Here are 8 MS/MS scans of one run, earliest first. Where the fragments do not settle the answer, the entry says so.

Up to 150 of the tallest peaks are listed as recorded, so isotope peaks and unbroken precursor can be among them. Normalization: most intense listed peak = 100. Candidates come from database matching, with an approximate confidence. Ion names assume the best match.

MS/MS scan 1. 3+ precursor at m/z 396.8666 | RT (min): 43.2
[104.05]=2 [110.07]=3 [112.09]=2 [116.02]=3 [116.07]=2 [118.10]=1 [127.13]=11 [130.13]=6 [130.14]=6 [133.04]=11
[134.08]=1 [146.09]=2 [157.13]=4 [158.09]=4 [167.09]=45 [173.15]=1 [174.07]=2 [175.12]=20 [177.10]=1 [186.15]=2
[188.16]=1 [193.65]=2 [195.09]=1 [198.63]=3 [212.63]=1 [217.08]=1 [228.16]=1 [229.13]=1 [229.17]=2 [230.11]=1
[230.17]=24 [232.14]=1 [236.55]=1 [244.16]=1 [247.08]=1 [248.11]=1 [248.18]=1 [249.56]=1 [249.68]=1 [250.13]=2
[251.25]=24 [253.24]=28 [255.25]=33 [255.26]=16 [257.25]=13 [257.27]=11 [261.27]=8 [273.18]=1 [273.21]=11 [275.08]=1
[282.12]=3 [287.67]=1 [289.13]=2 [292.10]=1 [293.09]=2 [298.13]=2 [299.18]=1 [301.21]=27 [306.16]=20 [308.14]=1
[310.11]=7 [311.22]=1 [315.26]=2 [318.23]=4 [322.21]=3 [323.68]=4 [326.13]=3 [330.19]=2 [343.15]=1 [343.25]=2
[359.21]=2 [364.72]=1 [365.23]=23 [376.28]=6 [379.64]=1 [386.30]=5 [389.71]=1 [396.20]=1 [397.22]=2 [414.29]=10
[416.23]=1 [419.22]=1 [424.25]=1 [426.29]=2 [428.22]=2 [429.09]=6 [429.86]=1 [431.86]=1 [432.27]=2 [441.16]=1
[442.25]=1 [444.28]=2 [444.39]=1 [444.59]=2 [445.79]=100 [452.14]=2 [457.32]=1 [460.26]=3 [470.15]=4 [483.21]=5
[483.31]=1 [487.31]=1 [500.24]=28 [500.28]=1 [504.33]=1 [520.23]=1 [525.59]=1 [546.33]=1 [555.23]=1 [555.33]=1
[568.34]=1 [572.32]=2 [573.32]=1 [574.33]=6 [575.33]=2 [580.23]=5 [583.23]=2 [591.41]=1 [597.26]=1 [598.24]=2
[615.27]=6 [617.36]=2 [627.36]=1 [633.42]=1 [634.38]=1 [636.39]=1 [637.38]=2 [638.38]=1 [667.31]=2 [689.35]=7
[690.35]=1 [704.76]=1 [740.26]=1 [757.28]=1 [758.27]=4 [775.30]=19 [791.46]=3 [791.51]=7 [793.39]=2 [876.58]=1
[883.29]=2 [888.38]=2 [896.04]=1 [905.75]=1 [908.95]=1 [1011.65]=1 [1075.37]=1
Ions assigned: imm M = 104.05; imm H = 110.07; imm R-NH3 = 112.09; reporter ion = 127.13; reporter ion = 130.13; reporter ion = 130.14; imm C(cam) = 133.04; y1-NH3 = 158.09; y1 = 175.12; whole tag = 230.17; a1 = 273.21; y2-NH3 = 289.13; b1 = 301.21; y2 = 306.16; y4++ = 308.14; y5-NH3++ = 379.64; a2 = 386.30; b2 = 414.29; int(DH[+57.0215]M) = 441.16; int(C[+57.0215]DH[+57.0215]) = 470.15; y3-NH3 = 483.21; y3 = 500.24; a3 = 546.33; b3 = 574.33; b3 isotope = 575.33; int(IC[+57.0215]DH[+57.0215]) = 583.23; y4-H2O = 597.26; y4-NH3 = 598.24; y4 = 615.27; b4 = 689.35; b4 isotope = 690.35; y5-H2O = 757.28; y5-NH3 = 758.27; y5 = 775.30; y6 = 888.38
Candidate: [+229.1629]-AIC[+57.0215]DH[+57.0215]MR [0.75]

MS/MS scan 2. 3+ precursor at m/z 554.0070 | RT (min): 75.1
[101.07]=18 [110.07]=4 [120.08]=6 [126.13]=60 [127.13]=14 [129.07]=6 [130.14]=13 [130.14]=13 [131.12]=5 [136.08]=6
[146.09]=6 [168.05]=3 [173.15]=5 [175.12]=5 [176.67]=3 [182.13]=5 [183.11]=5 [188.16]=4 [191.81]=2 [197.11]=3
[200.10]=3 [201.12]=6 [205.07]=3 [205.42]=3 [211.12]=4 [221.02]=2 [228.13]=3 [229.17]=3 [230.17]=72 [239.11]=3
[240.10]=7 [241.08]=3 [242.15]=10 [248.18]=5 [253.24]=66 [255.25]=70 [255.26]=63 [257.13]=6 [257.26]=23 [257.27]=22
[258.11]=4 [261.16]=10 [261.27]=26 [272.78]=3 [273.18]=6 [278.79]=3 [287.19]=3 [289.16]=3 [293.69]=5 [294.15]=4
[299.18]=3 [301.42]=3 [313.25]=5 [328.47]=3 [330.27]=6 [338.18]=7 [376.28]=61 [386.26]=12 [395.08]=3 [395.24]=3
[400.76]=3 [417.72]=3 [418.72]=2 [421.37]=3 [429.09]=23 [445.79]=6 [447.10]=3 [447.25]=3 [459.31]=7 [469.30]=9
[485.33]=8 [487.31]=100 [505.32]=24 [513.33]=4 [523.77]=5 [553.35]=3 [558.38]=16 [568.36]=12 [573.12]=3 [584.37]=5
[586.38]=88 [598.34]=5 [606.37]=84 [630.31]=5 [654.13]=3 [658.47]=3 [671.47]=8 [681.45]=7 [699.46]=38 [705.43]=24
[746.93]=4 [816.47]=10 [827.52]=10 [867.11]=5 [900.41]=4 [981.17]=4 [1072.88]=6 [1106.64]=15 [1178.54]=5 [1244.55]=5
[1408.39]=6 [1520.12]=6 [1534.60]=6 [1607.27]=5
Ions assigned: imm Q = 101.07; reporter ion = 126.13; reporter ion = 127.13; reporter ion = 130.14; reporter ion = 130.14; int(VT-H2O) = 183.11; int(VT) = 201.12; int(QV) = 228.13; whole tag = 230.17; int(LQ) = 242.15; int(QQ) = 257.13; b3++ = 293.69; y1 = 376.28; a2 = 459.31; b2-H2O = 469.30; b2 = 487.31; y2 = 505.32; a3 = 558.38; b3-H2O = 568.36; b3 = 586.38; y3 = 606.37; a4 = 671.47; b4-H2O = 681.45; b4 = 699.46; y4 = 705.43; y5-NH3 = 816.47; b5 = 827.52
Candidate: EK[+229.1629]VLQQVTEK[+229.1629] [0.99]
Matched intensity: 54%

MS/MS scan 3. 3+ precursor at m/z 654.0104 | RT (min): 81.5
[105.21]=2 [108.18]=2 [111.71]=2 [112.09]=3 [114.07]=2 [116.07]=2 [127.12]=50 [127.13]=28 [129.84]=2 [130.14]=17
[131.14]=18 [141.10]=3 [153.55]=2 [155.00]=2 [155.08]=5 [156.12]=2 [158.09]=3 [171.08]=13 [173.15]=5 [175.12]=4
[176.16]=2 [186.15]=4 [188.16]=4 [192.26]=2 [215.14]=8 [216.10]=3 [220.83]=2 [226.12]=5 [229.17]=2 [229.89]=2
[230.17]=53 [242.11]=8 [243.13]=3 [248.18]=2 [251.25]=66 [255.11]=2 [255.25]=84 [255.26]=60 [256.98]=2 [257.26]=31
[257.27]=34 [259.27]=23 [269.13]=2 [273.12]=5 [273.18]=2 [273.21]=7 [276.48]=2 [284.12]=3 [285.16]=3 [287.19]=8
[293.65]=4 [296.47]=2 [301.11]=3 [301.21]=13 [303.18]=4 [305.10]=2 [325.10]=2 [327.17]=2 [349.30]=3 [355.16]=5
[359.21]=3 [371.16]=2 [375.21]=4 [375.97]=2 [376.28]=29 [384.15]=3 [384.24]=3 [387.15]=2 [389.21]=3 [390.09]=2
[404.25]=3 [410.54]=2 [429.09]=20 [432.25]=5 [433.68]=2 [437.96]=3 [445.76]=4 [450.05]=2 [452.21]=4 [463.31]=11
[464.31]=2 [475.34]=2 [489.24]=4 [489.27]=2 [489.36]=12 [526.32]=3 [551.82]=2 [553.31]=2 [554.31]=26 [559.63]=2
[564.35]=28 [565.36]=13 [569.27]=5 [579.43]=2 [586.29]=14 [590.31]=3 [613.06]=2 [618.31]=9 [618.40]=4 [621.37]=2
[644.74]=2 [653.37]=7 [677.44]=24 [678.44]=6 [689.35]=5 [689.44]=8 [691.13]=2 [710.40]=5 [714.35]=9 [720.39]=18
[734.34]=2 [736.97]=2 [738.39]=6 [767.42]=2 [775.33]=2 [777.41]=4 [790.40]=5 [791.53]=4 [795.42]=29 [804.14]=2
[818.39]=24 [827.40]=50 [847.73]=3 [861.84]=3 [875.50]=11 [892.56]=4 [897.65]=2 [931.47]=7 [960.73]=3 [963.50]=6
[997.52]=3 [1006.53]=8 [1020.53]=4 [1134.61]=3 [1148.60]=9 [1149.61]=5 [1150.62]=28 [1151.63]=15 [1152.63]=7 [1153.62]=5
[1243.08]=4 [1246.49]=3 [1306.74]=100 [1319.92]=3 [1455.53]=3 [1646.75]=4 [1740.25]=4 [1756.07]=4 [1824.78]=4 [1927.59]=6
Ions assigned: imm R-NH3 = 112.09; reporter ion = 127.12; reporter ion = 127.13; reporter ion = 130.14; reporter ion = 131.14; y1-NH3 = 158.09; y1 = 175.12; whole tag = 230.17; b1 = 287.19; y6++ = 293.65; y3 = 303.18; b2 = 384.24; y5 = 489.24; a4 = 526.32; b4 = 554.31; y6-NH3 = 569.27; y6 = 586.29; a6 = 710.40; y8 = 714.35; b6-H2O = 720.39; b6 = 738.39; a7 = 767.42; b7-H2O = 777.41; b7 = 795.42; y9 = 827.40; b9 = 963.50; b10 = 1020.53
Candidate: [+229.1629]-GPP[+15.9949]GPSGPAGLP[+15.9949]GAPGEAGR [0.75]

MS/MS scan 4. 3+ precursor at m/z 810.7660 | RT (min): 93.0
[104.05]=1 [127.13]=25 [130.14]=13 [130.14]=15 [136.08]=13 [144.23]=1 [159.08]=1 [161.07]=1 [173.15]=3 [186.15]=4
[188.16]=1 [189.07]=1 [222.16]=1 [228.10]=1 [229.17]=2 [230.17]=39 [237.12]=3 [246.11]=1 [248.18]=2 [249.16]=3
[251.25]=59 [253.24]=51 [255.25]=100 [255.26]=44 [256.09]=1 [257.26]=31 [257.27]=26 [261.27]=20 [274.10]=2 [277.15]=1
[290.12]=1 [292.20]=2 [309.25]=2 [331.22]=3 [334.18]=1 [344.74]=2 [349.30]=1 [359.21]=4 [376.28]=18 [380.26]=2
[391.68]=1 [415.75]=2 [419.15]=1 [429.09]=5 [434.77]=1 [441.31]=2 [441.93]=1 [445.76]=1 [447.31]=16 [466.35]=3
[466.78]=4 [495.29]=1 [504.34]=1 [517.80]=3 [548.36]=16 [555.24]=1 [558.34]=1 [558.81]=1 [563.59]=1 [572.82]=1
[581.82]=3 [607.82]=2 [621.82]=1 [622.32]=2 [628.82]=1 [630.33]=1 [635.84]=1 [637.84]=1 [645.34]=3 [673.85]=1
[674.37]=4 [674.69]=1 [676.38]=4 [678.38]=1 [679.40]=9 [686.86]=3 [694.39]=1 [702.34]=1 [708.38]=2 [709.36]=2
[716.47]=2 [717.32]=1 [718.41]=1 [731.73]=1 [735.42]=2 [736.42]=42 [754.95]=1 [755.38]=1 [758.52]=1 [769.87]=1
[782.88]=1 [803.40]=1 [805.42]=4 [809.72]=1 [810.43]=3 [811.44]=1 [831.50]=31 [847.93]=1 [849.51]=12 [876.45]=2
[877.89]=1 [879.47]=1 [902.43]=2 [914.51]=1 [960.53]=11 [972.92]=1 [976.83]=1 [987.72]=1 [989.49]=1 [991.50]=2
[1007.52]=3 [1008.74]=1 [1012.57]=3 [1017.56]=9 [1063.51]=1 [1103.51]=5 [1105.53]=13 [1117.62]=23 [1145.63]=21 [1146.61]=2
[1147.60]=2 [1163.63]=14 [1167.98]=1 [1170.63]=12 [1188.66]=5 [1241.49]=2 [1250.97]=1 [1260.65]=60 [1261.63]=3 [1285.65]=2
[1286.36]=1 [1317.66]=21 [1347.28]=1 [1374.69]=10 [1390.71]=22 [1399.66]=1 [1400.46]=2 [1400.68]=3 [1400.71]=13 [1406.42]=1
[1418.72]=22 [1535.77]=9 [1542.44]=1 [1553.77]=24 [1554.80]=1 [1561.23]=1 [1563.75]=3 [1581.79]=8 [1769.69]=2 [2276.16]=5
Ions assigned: imm M = 104.05; reporter ion = 127.13; reporter ion = 130.14; reporter ion = 130.14; imm Y = 136.08; whole tag = 230.17; int(N[+0.9840]GT-H2O) = 256.09; int(N[+0.9840]GT) = 274.10; int(GMT) = 290.12; a1 = 331.22; int(YIG) = 334.18; b1 = 359.21; y1 = 376.28; y2 = 447.31; y3 = 548.36; b7-H2O++ = 621.82; b7-NH3++ = 622.32; y4 = 679.40; b2 = 716.47; y5-H2O = 718.41; y5 = 736.42; b10-NH3++ = 782.88; b3 = 831.50; b11++ = 847.93; y6 = 849.51; b12++ = 876.45; y7 = 1012.57; b5 = 1017.56; a6 = 1117.62; b6 = 1145.63; y9 = 1170.63; b7 = 1260.65; b8 = 1317.66; b9-H2O = 1400.71; b9 = 1418.72; b10-H2O = 1563.75; b10 = 1581.79
Candidate: [+229.1629]-EK[+229.1629]DEGQN[+0.9840]GTYIGMTAK[+229.1629] [0.99]
Matched intensity: 43%

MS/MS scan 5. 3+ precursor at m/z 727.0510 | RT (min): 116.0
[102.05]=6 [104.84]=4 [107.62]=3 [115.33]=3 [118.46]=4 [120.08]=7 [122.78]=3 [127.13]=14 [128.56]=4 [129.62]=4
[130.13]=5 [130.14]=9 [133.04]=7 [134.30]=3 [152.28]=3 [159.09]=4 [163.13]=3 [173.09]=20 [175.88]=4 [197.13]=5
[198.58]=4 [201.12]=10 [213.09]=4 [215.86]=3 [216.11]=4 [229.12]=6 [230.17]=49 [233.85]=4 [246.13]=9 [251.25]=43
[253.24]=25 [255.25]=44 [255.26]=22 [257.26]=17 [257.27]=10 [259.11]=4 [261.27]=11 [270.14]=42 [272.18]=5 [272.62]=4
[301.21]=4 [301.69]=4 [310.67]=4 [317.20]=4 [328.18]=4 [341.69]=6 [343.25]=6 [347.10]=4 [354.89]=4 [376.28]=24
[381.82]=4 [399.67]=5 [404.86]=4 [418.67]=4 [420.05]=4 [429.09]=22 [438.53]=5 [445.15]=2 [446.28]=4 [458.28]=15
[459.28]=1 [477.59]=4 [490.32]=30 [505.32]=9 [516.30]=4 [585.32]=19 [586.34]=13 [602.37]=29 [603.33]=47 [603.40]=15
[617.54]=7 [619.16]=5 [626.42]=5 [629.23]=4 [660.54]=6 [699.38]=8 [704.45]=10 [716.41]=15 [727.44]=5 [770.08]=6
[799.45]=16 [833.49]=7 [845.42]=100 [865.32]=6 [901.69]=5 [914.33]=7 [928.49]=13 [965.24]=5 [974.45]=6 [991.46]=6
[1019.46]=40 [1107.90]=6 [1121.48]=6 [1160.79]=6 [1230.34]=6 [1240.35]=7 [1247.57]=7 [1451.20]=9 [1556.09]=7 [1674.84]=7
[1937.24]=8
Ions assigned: imm E = 102.05; imm F = 120.08; reporter ion = 127.13; reporter ion = 130.13; reporter ion = 130.14; imm C(cam) = 133.04; whole tag = 230.17; b1 = 301.21; y3++ = 301.69; y1 = 376.28; b3 = 459.28; y2 = 505.32; b4 = 516.30; b5-H2O = 585.32; y3 = 602.37; b5 = 603.33; y4-NH3 = 699.38; y4 = 716.41; b7 = 799.45; b8 = 928.49
Candidate: [+229.1629]-AASGSPVEFDC[+57.0215]INPEK[+229.1629] [0.90]
Matched intensity: 27%

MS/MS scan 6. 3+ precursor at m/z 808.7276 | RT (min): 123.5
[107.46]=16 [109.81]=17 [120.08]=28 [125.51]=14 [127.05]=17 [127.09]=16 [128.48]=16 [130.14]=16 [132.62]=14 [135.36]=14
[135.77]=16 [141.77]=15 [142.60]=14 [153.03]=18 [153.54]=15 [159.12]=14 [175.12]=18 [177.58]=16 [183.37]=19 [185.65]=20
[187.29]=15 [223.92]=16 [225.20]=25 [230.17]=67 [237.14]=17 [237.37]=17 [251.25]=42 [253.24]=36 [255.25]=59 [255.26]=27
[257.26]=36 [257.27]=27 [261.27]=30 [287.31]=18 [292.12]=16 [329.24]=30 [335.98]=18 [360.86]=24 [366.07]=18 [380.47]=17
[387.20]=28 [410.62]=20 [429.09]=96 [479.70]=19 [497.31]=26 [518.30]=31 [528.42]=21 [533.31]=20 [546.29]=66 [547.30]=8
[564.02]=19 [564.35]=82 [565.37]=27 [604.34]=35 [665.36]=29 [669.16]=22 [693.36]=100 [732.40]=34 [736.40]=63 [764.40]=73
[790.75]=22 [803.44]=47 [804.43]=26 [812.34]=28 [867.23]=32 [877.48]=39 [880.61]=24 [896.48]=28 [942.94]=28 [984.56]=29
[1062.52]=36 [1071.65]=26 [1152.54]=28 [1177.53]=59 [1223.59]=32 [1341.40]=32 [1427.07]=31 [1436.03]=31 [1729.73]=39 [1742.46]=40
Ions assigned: imm F = 120.08; reporter ion = 130.14; y1 = 175.12; whole tag = 230.17; b1 = 329.24; a3 = 518.30; y5 = 533.31; b3 = 546.29; b3 isotope = 547.30; y6 = 604.34; a4 = 665.36; b4 = 693.36; y8 = 732.40; a5 = 736.40; b5 = 764.40; y9 = 803.44; b6 = 877.48; y12 = 1062.52; y13 = 1177.53
Candidate: [+229.1629]-VGC[+57.0215]FALSEPGN[+0.9840]GSDAGAASTVAR [0.90]
Matched intensity: 34%

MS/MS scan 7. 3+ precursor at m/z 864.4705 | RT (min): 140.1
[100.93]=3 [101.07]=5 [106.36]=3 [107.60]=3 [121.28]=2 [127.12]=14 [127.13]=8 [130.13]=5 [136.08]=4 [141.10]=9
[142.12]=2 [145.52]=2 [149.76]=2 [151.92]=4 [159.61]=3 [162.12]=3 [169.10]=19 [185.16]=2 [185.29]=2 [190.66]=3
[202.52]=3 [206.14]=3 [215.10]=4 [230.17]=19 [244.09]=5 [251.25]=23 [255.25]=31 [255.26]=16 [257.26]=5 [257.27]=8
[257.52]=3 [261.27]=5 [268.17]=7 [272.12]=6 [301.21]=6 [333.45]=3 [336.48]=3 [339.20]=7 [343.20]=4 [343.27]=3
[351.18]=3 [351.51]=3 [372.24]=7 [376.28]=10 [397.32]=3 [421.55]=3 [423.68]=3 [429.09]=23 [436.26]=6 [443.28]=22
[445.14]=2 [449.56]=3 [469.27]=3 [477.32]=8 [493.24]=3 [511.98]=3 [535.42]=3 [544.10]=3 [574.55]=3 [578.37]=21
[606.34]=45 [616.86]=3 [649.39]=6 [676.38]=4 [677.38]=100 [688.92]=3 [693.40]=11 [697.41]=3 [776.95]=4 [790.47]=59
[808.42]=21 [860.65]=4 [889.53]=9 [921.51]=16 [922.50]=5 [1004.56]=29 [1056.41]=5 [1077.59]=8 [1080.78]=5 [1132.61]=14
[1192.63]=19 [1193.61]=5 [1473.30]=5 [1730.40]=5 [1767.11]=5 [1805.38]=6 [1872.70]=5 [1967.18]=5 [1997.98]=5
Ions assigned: imm Q = 101.07; reporter ion = 127.12; reporter ion = 127.13; reporter ion = 130.13; imm Y = 136.08; int(PA-CO) = 141.10; int(PA) = 169.10; int(VD) = 215.10; whole tag = 230.17; int(DQ) = 244.09; int(PAV) = 268.17; int(VN[+0.9840]G) = 272.12; b1 = 301.21; b2 = 372.24; y1 = 376.28; b3 = 443.28; y2 = 477.32; y3 = 578.37; b4 = 606.34; a5 = 649.39; b5 = 677.38; y4 = 693.40; b6 = 790.47; y5 = 808.42; b7 = 889.53; y6 = 921.51; b8 = 1004.56; y8 = 1077.59; b9 = 1132.61; y9 = 1192.63
Candidate: [+229.1629]-AAAYALVDQPAVN[+0.9840]GVIDDTTK[+229.1629] [0.90]
Matched intensity: 63%

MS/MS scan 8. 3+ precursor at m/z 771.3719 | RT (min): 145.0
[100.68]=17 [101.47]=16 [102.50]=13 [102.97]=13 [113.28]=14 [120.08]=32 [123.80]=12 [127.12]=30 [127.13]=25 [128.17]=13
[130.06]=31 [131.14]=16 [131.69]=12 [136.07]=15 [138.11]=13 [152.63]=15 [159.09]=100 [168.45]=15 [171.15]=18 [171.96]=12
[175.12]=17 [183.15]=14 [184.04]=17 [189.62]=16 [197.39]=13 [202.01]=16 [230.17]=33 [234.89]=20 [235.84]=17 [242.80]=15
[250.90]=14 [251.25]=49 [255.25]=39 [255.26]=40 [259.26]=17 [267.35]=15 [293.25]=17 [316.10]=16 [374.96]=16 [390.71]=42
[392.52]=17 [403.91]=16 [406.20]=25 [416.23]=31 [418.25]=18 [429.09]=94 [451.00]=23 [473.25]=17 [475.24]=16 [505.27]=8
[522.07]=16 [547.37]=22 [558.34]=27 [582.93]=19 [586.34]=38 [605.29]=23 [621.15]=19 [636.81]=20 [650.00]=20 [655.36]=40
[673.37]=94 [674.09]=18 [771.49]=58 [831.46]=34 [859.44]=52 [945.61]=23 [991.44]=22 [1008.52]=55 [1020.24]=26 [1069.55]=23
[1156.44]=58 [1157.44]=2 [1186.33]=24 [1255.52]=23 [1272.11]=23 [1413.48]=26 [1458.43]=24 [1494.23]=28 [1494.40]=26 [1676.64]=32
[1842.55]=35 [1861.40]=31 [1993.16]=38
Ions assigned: reporter ion = 127.12; reporter ion = 127.13; reporter ion = 131.14; imm Y = 136.07; imm W = 159.09; y1 = 175.12; whole tag = 230.17; y4 = 406.20; b2 = 416.23; b3 = 473.25; a4 = 558.34; b4 = 586.34; b5-H2O = 655.36; b5 = 673.37; a6 = 831.46; b6 = 859.44; y11 = 1156.44; y11 isotope = 1157.44; y12 = 1255.52
Candidate: [+229.1629]-AN[+0.9840]GLSWVVVGDDNYGEGSSR [0.90]
Matched intensity: 31%

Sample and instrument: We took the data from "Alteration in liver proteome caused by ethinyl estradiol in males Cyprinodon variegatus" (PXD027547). Species of origin: Cyprinodon variegatus. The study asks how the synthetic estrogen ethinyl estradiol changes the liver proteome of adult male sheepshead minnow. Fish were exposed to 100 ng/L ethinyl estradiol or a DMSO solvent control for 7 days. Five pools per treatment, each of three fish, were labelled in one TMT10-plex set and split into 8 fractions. Conditions of this sample: run type: fraction series; material: liver; sex: male; TMT mix: 5 ethinyl estradiol 100 ng/L pools and 5 solvent control (DMSO) pools; time: 7 days exposure. The proteins were cleaved with trypsin. The mass spectrometer was LTQ Orbitrap Elite.